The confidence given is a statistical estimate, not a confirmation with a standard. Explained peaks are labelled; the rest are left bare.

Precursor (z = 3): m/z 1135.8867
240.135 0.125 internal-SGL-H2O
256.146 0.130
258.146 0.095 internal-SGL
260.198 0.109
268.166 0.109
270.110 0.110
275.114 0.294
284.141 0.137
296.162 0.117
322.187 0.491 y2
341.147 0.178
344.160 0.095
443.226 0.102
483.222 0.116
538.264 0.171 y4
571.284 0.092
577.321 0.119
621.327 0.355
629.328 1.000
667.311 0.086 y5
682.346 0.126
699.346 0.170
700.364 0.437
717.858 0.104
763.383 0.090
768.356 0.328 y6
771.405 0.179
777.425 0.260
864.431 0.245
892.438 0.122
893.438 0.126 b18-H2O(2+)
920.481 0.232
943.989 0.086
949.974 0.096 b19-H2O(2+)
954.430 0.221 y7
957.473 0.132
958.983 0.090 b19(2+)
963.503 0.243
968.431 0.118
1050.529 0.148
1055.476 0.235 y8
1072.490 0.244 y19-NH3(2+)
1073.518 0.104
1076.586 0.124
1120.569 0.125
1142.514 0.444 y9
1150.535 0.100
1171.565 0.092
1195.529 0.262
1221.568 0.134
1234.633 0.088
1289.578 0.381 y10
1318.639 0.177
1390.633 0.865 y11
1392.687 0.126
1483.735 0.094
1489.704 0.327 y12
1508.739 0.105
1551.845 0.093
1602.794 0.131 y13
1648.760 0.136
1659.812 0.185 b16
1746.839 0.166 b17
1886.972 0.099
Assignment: GPAPLSLALAH(cam)C(cam)DVAESGLVTFSTWTETDFR (less likely) or GPAPLSLALAHC(cam)D(cam)VAESGLVTFSTWTETDFR (less likely) or GPAPLSLALAHC(cam)DVAE(cam)SGLVTFSTWTETDFR (less likely)

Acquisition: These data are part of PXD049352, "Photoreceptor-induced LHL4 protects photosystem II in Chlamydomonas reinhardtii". Sample organism: Chlamydomonas reinhardtii. The protease here was trypsin. Which instrument? Orbitrap Exploris 480.